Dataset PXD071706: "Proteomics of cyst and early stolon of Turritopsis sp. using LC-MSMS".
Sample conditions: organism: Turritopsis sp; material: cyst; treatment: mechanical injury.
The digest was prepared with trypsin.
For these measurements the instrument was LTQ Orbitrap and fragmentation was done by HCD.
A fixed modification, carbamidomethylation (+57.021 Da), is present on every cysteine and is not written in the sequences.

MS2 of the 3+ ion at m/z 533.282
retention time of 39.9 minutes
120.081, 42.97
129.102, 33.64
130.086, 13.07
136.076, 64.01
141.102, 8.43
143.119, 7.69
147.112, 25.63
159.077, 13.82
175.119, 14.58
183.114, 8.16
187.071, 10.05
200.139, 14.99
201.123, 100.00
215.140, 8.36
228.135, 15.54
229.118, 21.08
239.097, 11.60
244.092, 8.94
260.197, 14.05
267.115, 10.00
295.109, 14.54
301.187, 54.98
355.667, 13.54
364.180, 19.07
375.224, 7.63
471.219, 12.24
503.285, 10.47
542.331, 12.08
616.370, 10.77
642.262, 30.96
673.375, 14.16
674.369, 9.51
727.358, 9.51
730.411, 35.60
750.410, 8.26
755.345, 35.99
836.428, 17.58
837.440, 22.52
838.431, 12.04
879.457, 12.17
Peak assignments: 120.08 is immonium F; 755.35 is b6+; 730.41 is y6+; 129.10 is y1-H2O+; 642.26 is b5+; 147.11 is y1+; 260.20 is y2+; 130.09 is y1-NH3+; 471.22 is int NIQD; 616.37 is y5+; 503.29 is y4+; 727.36 is a6+; 375.22 is y3+
Ranked matches:
  FNHENIINIQDIK (secure)
Modifications: none
Theoretical neutral mass: 1596.8260 Da
Intensity explained: 35%
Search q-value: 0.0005
Order not shown by the fragments: F1-N5